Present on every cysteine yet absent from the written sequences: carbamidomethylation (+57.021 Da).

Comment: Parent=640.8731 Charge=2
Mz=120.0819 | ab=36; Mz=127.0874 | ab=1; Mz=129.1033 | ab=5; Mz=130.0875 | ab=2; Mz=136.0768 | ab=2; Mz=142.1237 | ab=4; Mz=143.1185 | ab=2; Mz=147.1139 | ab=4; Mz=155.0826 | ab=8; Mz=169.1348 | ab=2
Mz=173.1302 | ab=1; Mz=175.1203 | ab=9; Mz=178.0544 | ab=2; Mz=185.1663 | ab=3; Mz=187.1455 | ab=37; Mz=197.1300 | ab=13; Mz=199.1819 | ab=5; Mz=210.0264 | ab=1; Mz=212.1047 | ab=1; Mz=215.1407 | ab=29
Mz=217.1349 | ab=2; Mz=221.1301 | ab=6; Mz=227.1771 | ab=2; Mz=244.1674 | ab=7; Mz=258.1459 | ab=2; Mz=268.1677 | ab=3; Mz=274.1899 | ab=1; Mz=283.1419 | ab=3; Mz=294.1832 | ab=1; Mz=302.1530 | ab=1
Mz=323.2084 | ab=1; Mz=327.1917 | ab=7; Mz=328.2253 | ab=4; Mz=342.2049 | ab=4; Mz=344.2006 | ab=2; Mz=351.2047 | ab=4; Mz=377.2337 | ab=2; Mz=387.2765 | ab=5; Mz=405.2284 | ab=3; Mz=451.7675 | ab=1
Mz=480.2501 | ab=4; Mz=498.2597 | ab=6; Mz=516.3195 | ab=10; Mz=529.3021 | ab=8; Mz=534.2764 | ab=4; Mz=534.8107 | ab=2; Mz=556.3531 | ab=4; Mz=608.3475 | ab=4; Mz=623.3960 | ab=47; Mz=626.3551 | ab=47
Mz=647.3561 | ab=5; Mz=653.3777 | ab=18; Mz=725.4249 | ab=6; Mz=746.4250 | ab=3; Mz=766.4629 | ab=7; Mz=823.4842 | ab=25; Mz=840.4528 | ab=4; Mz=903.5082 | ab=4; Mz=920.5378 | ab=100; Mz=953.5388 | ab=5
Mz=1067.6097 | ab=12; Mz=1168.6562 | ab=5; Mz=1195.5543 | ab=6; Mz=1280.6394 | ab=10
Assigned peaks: 626.3551 y6 | 187.1455 a2 | 215.1407 b2 | 197.1300 b2-H2O | 529.3021 y5 | 725.4249 y7 | 953.5388 y9 | 129.1033 y1-H2O | 840.4528 y8 | 351.2047 internal VPPG | 147.1139 y1 | 342.2049 internal ILD | 608.3475 y6-H2O | 480.2501 internal PPGVE | 328.2253 b3 | 130.0875 y1-NH3 | 258.1459 y2-H2O | 294.1832 internal VPP
Ranked matches: {"TLILDVPPGVEK": "very likely"}
Mods: none | Calculated mass: 1279.7388 Da | Precursor error: -5.5 ppm | Protein: Receptor-type tyrosine-protein phosphatase C (PTPRC, P08575) | Protein positions: 294-305 | Precursor neutral mass: 1279.732 Da | Order not fixed by the main ion series: T1-L2, P8-E11

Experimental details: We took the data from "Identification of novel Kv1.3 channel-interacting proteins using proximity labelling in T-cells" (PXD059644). Derived from Homo sapiens. The sample: strain: Jurkat clone E6-1; material: cells; medium: RPMI-1640 with 10% FBS. Proteins were proteolysed with trypsin. Instrument = Q Exactive. Charge deconvolution was applied to those fragments whose charge was readable.